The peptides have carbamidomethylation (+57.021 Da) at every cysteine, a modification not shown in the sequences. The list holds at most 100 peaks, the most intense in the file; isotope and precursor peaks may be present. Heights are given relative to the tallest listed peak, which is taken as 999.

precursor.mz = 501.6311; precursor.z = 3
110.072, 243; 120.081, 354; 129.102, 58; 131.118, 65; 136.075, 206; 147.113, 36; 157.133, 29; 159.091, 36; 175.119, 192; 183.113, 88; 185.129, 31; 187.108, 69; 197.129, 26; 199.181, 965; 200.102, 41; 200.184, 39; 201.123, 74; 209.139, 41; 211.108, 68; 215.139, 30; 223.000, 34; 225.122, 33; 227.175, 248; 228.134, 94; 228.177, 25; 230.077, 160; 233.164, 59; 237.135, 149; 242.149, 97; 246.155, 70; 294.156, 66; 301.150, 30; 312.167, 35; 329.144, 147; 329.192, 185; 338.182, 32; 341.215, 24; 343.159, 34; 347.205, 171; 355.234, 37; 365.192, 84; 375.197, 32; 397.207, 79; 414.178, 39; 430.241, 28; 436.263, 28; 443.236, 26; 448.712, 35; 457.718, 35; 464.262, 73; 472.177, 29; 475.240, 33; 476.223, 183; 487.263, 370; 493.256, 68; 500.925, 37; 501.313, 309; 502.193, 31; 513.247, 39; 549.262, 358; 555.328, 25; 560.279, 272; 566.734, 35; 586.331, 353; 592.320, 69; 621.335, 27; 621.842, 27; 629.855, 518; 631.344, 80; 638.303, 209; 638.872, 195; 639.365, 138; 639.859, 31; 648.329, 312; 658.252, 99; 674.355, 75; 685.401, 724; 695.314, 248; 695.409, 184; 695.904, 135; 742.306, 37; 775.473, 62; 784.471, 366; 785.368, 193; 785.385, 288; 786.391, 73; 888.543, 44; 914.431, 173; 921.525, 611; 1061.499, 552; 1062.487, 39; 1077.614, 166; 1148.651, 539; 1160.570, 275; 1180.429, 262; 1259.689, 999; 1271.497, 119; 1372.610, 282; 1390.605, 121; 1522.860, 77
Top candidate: ILQAGVHVVVGTPGR
Confidence in the match: 99%
Lower-ranked matches: none found
Elemental formula: C67H115N21O18
Precursor error: -0.9 ppm
Intensity explained: 48%
Bonds covered: 12 of 14
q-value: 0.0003
Peak identities: imm H 110.072; y1 175.119; a2 199.181; int QA 200.102; a2 iso1 200.184; int VH-CO 209.139; b2 227.175; int AGV 228.134; b2 iso1 228.177; int VH 237.135; int LQ 242.149; int GVH 294.156; y3-NH3 312.167; y3 329.192; b3 355.234; int AGVH 365.192; y4 430.241; y5 487.263; y6 586.331; y13-H2O++ 629.855; y7 685.401; y14++ 695.409; y8 784.471; y9 921.525; y11 1077.614; y12 1148.651; y13-NH3 1259.689

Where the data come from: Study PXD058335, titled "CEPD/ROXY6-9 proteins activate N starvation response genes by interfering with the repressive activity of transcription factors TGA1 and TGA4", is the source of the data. Taxon: Arabidopsis thaliana. The protease here was trypsin. The spectra were recorded on Q Exactive HF. The software merged each recognised isotope cluster into one peak at charge 1.